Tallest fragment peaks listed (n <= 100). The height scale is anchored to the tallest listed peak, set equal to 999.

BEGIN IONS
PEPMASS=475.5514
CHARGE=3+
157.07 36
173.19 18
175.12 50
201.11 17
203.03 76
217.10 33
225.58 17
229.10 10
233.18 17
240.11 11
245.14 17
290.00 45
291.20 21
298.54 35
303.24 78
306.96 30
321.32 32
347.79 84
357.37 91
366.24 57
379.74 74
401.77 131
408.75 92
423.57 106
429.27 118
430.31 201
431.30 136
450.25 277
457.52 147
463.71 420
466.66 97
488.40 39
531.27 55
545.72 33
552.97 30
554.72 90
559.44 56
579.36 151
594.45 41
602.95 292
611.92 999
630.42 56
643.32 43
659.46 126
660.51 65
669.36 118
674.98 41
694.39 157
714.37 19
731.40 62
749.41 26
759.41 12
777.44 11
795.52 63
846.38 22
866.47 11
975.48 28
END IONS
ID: SDNNKATDEFQR (0.99)
PTMs: none | Molecular formula: C57H89N19O24 | Calculated monoisotopic mass: 1423.6328 Da | Explained intensity: 56% | Protein match: Small ribosomal subunit protein bS6 (rpsF, A6QE47) | Protein's organism: Staphylococcus aureus | Observed mass: 1423.632 Da | Order taken from the database: N4-K5, Q11-R12
Assignments: y(2) 303.24; y(3) 450.25; y(4) 579.36; y(5) 694.39; y(5)++ 347.79; y(6) 795.52; y(7) 866.47; y(9)++ 554.72; y(10)++ 611.92; y(11)++ 669.36; b(2) 203.03; b(5) 559.44; b(6) 630.42; b(7) 731.40; b(7)++ 366.24; b(8) 846.38; b(8)++ 423.57; b(9) 975.48; b(9)++ 488.40; y(10)-H2O++ 602.95; b(7)-H2O++ 357.37

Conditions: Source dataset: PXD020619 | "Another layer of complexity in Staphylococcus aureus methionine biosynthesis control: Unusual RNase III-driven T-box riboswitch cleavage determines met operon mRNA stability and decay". The sample material stems from Staphylococcus aureus subsp. aureus str. Newman. Digestion: trypsin. Fragment m/z values are accurate only to about 0.5.